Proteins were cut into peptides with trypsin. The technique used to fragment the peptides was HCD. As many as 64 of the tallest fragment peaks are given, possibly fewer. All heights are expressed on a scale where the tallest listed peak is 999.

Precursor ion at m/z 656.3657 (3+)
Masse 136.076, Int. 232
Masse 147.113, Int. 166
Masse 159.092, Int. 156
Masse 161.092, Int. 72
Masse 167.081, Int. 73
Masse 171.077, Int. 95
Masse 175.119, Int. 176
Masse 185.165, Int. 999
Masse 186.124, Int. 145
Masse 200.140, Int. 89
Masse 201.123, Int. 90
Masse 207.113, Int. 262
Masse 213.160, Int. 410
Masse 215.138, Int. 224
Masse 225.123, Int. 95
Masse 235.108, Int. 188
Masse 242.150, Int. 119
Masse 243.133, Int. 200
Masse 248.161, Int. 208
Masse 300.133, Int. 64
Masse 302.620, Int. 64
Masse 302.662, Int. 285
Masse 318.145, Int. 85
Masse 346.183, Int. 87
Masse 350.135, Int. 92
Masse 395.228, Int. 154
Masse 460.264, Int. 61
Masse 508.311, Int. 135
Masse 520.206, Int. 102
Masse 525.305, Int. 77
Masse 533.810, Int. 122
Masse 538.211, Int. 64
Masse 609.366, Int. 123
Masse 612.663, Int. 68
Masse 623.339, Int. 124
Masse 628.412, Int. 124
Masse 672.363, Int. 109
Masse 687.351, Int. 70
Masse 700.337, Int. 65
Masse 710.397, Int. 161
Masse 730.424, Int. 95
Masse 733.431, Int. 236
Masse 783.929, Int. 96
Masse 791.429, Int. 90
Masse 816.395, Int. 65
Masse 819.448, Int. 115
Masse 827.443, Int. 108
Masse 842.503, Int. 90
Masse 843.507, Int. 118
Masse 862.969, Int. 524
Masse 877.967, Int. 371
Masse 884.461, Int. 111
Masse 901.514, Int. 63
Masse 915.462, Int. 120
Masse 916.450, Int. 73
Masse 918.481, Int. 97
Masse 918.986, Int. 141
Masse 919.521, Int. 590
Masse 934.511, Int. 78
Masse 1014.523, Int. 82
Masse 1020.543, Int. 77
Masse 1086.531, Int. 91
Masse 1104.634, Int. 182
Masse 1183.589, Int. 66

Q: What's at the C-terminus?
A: K, lysine.

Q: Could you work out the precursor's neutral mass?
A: 1966.075 Da, found by subtracting 1.00728 from the m/z and multiplying the difference by 3.

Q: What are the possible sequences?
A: VLTSFSDIGKPAKDIFTK
Probability correct: 99%

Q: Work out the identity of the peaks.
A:
y(1): 147.113
a(2): 185.165
int(GK): 186.124
int(AK): 200.140
int(SF-CO): 207.113
b(2): 213.160
int(LT): 215.138
int(SF): 235.108
y(2): 248.161
int(FSD): 350.135
y(3): 395.228
y(8) 2+: 460.264
y(4): 508.311
int(PAKDI): 525.305
y(11) 2+: 609.366
y(5): 623.339
y(13) 2+: 710.397
y(14) 2+: 783.929
y(15) 2+: 827.443
y(16) 2+: 877.967
y(8)-H2O: 901.514
y(8): 919.521
y(17) 2+: 934.511
y(10): 1104.634

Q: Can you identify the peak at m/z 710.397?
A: mz=710.397; ion=y(13) 2+; description=the last 13 residues (SDIGKPAKDIFTK), charge 2+